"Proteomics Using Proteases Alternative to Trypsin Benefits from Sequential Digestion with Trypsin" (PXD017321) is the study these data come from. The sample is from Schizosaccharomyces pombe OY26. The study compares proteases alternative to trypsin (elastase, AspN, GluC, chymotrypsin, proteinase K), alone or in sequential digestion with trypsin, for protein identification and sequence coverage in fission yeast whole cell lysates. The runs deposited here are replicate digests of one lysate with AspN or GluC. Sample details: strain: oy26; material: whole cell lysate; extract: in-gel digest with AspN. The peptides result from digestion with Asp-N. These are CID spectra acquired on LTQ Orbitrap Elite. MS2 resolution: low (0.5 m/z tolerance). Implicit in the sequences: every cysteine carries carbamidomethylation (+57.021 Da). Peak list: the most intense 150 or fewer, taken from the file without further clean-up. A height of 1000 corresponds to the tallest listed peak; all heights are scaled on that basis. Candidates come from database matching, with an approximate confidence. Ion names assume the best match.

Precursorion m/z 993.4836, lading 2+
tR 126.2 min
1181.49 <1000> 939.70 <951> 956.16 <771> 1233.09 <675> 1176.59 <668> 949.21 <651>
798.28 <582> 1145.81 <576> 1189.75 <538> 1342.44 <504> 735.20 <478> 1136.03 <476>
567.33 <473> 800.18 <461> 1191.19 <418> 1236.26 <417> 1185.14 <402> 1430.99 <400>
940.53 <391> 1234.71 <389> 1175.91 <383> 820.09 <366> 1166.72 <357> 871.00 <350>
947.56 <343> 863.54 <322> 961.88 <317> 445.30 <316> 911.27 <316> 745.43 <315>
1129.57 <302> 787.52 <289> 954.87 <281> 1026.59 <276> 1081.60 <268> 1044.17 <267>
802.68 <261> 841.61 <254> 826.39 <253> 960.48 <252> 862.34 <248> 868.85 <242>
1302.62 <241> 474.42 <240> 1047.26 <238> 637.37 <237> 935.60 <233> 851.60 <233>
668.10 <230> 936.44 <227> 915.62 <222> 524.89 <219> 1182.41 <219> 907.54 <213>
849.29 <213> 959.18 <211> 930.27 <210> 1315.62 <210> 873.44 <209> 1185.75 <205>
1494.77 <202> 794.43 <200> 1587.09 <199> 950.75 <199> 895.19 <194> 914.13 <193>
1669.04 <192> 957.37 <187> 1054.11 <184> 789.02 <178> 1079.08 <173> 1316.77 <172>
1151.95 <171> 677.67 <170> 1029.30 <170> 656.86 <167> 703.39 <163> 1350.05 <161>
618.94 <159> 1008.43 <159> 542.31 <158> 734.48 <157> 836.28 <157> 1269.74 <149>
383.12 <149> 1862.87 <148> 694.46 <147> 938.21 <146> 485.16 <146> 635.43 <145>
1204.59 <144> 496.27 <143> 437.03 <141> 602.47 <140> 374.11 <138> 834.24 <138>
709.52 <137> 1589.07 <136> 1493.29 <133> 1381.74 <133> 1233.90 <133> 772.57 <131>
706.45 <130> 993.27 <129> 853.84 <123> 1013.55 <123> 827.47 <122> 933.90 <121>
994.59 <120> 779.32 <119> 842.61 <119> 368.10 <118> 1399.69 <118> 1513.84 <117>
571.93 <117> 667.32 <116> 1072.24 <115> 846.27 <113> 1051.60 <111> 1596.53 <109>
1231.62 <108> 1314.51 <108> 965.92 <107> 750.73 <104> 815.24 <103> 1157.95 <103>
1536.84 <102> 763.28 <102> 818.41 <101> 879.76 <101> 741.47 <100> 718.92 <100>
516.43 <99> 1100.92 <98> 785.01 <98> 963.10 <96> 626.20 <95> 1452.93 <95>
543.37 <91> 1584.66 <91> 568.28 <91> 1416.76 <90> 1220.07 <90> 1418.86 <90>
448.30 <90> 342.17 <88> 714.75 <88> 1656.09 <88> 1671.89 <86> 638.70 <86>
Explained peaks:
mz,ion
734.48,y7
863.54,y8 +E
960.48,y9 +P
1236.26,y11 +YL
637.37,b6
1026.59,b9 +IYL
1008.43,b9-18
Putative peptide: DTGTVYIYLPEDTVESIA, fairly high, 90%
Elemental formula: C89H136N18O33
Calculated monoisotopic mass: 1984.9517 Da
Bonds covered: 5 of 17
Species: Schizosaccharomyces pombe